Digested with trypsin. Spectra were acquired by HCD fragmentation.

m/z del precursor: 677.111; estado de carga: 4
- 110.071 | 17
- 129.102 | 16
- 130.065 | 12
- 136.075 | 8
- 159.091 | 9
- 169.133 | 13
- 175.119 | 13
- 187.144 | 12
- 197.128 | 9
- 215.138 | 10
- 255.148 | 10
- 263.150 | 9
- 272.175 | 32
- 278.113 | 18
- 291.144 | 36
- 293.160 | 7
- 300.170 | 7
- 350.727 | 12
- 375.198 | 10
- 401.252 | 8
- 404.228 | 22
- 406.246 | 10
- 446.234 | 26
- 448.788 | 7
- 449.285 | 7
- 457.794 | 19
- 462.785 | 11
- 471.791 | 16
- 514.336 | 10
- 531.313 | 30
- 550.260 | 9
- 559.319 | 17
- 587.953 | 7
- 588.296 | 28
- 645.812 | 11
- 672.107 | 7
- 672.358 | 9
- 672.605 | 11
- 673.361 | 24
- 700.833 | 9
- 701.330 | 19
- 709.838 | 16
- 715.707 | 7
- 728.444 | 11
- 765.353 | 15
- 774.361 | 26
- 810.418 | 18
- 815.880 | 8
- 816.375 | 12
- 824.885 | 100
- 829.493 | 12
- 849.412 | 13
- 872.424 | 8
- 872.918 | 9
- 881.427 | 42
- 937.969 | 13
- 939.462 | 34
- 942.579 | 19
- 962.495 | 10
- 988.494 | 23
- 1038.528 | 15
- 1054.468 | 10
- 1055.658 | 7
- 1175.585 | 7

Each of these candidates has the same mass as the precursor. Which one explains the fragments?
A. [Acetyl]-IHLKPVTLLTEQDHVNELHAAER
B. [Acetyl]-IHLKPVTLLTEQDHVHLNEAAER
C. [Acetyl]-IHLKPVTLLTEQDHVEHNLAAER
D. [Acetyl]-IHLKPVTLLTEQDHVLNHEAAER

Pick C, [Acetyl]-IHLKPVTLLTEQDHVEHNLAAER. How many b and y ions match? 18 for A, 18 for B, 21 for C and 18 for D.

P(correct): 99%
Ions assigned: 110.07: imm H, 169.13: internal-PV-CO, 175.12: y1+, 187.14: internal-TL-CO, 197.13: internal-PV, 215.14: internal-TL, 293.16: b2+, 375.20: y3+, 406.25: b3+, 446.23: y4+, 550.26: y14+++, 559.32: y5+, 587.95: y15+++, 588.30: y10++, 645.81: y11++, 672.61: precursor-H2O++++, 673.36: y6+, 700.83: y12-H2O++, 701.33: y12-NH3++, 709.84: y12++, 765.35: y13-H2O++, 774.36: y13++, 810.42: y7+, 815.88: y14-H2O++, 816.38: y14-NH3++, 824.89: y14++, 872.42: y15-H2O++, 872.92: y15-NH3++, 881.43: y15++, 937.97: y16++, 939.46: y8+, 988.49: y17++, 1038.53: y9+, 1175.59: y10+